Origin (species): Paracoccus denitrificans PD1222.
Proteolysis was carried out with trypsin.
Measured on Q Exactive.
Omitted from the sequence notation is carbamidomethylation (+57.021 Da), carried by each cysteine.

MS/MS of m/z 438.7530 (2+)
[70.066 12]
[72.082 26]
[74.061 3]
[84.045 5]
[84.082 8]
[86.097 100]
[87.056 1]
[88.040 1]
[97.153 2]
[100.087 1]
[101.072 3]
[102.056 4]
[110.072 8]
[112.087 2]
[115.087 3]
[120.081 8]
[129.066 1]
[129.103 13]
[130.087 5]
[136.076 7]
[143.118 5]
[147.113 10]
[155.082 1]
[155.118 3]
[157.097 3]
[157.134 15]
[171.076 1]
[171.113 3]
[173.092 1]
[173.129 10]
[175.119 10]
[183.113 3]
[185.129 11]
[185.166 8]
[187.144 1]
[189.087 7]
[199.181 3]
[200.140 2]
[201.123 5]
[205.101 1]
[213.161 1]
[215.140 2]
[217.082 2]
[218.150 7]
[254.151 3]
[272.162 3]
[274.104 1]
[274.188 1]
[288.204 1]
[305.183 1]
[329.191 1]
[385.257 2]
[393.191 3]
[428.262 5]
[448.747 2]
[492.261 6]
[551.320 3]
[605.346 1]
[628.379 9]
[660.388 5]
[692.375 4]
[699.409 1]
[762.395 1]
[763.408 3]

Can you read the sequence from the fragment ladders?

Neutral precursor mass: 875.491 Da, from m/z 438.7530 at charge 2+.

Beginning at water plus a proton (19.018), read the y ions from the C-terminus:
y1 175.119: +156.101 = R
y3 393.191: +218.072 = a gap, perhaps A + M(+15.99), or M + S
y4 492.261: +99.070 = V
y5 605.346: +113.085 = L/I
y6 692.375: +87.029 = S
y7 763.408: +71.033 = A
From the last y ion to the whole peptide (MH+): 113.09 = L/I

b-ion series, N-terminus onward, starting at 1.007 (a proton):
b2 185.129: +184.122 = a gap, perhaps A + L/I
b3 272.162: +87.033 = S

From these steps alone: LASLV<gap 218.072>R. Read L as L or I.

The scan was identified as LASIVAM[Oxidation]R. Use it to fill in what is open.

Gap 218.072 -> AM[Oxidation] (218.073)
Total: 875.490 Da calculated, 875.491 Da from the precursor.

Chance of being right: 99%
Ion assignments: 72.082 is Imm-V; 86.097 is Imm-L/I; 112.087 is Imm-R-NH3; 143.118 is internal-VA-CO; 157.134 is a2; 171.113 is internal-VA; 173.129 is internal-SI-CO; 175.119 is y1; 183.113 is internal-SI-H2O; 185.129 is b2; 185.166 is internal-IV-CO; 201.123 is internal-SI; 213.161 is internal-IV; 254.151 is b3-H2O; 272.162 is b3; 329.191 is y3-CH4SO; 393.191 is y3; 428.262 is y4-CH4SO; 492.261 is y4; 605.346 is y5; 628.379 is y6-CH4SO; 692.375 is y6; 763.408 is y7